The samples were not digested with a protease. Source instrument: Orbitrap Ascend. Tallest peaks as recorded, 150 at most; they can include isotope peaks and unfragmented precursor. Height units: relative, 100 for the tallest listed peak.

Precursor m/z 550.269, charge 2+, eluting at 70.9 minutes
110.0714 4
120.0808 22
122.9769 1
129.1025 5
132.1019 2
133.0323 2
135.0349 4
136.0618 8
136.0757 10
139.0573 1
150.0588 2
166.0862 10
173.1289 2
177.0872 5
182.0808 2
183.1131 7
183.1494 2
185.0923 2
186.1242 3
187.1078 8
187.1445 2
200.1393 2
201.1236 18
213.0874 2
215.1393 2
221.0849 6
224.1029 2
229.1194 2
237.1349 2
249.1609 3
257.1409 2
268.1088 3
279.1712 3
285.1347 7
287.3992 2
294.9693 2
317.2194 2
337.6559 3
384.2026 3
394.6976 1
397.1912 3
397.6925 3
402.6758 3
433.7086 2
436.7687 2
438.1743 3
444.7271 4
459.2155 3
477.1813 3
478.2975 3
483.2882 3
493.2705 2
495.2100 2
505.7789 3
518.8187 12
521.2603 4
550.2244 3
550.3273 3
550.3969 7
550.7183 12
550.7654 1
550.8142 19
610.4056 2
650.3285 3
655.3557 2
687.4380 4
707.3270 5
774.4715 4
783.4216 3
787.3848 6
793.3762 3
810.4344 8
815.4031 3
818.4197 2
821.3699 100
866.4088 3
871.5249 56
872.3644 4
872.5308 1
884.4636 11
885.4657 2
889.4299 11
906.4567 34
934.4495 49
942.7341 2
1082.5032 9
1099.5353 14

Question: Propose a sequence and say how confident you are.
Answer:
- FHVHGENLF (prob. 99%)

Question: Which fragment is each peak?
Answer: imm. H = 110.0714 | imm. F = 120.0808 | y1 = 166.0862 | a2 = 257.1409 | y2 = 279.1712 | b2 = 285.1347 | b3 = 384.2026 | b7-17^2 = 402.6758 | int(HGEN) = 438.1743 | b8-17^2 = 459.2155 | a4 = 493.2705 | b4 = 521.2603 | b6 = 707.3270 | a7 = 793.3762 | y7 = 815.4031 | b7 = 821.3699 | a8 = 906.4567 | b8 = 934.4495 | parent = 1099.5353